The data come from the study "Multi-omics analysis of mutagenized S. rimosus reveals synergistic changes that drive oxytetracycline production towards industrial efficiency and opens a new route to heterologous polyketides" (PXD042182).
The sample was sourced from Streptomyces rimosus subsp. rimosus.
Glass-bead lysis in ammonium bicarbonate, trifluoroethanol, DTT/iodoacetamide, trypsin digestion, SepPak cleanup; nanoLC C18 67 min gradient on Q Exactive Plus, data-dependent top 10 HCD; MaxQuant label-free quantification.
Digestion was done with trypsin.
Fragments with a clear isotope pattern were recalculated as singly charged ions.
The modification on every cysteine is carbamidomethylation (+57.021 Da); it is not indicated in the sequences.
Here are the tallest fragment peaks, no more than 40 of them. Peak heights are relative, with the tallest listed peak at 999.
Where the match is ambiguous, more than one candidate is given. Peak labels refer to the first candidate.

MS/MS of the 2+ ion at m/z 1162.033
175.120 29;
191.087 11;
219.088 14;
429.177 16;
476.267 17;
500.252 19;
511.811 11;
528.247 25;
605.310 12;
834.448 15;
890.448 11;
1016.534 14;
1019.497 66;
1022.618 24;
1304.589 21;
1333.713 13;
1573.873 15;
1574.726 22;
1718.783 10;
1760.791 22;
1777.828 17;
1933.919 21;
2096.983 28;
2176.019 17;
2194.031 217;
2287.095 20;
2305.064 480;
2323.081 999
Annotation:
175.120 → y1
476.267 → y4
605.310 → y5
890.448 → y7
1019.497 → y8
1777.828 → y15
1933.919 → y17
2096.983 → y18
2194.031 → y19
1304.589 → b12
1718.783 → b15
1574.726 → y14-NH3
1760.791 → y15-NH3
2176.019 → y19-H2O
429.177 → b4-H2O
528.247 → b5-H2O
2323.081 → precursor
Putative peptide: EPYGVWGGLTEDEREELMGR
Reliability: strong, 90%
Competing matches: -
Modifications: none
Chemical formula: C100H151N27O35S
Matched intensity: 71%
Cleavages seen: 9 of 19
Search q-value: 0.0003
Protein: Transcriptional regulator WhiB (whiD2, A0ABY3Z3R2)
Neutral mass: 2322.051 Da
Order not fixed by the main ion series: G4-V5, W6-D12, R14-E15, L17-G19